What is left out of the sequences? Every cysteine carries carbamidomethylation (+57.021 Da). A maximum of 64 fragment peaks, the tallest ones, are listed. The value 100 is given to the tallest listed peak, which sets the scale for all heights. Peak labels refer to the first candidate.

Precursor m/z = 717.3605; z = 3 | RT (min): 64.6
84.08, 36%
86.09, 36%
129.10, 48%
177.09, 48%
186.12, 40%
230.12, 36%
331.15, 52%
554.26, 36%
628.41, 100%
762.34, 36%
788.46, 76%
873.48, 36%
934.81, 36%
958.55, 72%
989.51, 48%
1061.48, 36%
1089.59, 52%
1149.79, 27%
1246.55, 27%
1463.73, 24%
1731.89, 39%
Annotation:
628.41,y6
958.55,y9
331.15,internal GIC
1089.59,y10
1061.48,b11
Leading candidate: GFGLGGCSPDIMGICPSIAIK 60%

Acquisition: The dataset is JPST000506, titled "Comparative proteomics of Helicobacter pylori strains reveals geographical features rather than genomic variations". Conditions of this sample: organism: Helicobacter pylori. The digesting enzyme was trypsin.